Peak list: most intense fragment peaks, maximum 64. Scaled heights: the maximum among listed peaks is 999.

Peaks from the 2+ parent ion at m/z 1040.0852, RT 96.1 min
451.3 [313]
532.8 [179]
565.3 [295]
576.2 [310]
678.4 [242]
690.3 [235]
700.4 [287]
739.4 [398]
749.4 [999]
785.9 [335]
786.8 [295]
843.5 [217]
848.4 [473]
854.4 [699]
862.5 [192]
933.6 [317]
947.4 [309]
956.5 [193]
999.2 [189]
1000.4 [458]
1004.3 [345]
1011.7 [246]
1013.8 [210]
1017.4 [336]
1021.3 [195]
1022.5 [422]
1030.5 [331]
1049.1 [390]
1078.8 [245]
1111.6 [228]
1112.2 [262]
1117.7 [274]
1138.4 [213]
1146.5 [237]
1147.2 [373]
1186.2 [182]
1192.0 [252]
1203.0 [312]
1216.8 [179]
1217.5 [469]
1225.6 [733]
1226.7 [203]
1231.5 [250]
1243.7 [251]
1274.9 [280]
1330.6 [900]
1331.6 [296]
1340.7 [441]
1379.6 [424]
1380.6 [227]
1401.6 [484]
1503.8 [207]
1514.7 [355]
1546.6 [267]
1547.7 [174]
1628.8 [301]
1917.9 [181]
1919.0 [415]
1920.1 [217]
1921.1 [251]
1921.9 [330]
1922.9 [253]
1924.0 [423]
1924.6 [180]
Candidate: [TMTpro]-GTIYDYEAIALNK[TMTpro] - 0.99
Mods: a TMTpro tag on the N-terminus and a TMTpro tag on K13
Molecular formula: C83[13C]14H153N17[15N]4O28
Theoretical neutral mass: 2078.1545 Da
Precursor error: +0.6 ppm
Share of listed intensity explained: 42%
Cleavages seen: 10 of 12
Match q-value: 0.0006
Precursor neutral mass: 2078.156 Da
Order not shown by the fragments: G1-I3
Annotation:
- y1, 451.3
- y2, 565.3
- b3, 576.2
- y3, 678.4
- b4, 739.4
- y4, 749.4
- b5, 854.4
- y5, 862.5
- y6, 933.6
- b6, 1017.4
- b7, 1146.5
- b8, 1217.5
- y8, 1225.6
- y8 isotope, 1226.7
- b9, 1330.6
- b9 isotope, 1331.6
- y9, 1340.7
- b10, 1401.6
- y10, 1503.8
- b11, 1514.7
- b12, 1628.8

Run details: Derived from Macaca mulatta. The sample: run type: fraction series; material: seminal fluid; mixed conditions: pre-THC, moderate THC, heavy THC and post-discontinuation samples plus pooled reference. The peptides result from digestion with trypsin. Acquisition instrument: Orbitrap Fusion. MS2 resolution: low (0.5 m/z tolerance).